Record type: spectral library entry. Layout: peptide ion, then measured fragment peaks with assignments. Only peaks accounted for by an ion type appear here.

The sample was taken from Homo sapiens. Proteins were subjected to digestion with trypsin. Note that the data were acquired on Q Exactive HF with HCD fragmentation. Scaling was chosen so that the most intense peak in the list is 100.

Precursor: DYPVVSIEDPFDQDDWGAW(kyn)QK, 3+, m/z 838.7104
147.113: 12.34 [y1]
159.092: 38.62 [immonium W]
169.134: 65.09 [internal PV-28]
173.129: 26.71 [internal SI-28]
185.092: 7.77 [internal DP-28]
197.129: 79.39 [internal PV]
201.124: 16.66 [internal SI]
213.087: 6.89 [internal DP]
217.134: 25.90 [internal PF-28]
244.091: 13.56 [internal DQ]
245.129: 12.51 [internal PF]
251.103: 100.00 [a2]
257.161: 16.09 [y2-18]
258.144: 22.78 [y2-17]
275.171: 17.09 [y2]
279.098: 26.46 [b2]
296.197: 41.55 [internal PVV]
302.112: 6.86 [internal DW]
319.140: 12.18 [internal W(kyn)Q]
359.120: 8.28 [internal DQD]
360.155: 48.19 [internal DPF]
376.151: 36.91 [b3]
383.230: 20.86 [internal PVVS]
445.194: 10.28 [internal SIED]
448.220: 26.83 [y3-17]
465.247: 18.37 [y3]
474.151: 9.81 [internal DQDD]
488.214: 9.87 [internal PFDQ]
536.285: 16.36 [y4]
546.292: 7.31 [a5]
574.288: 11.47 [b5]
593.305: 55.32 [y5]
603.241: 15.70 [internal PFDQD]
643.310: 7.24 [b6-18]
718.268: 19.76 [internal PFDQDD]
748.824: 8.80 [y12^2]
779.385: 44.56 [y6]
894.413: 27.98 [y7]
1009.437: 30.88 [y8]
1120.474: 17.66 [y9-17]
1137.496: 14.36 [y9]
1235.509: 8.20 [y10-17]
1252.525: 27.59 [y10]
1399.603: 9.05 [y11]
1496.653: 17.58 [y12]
ID confidence: probable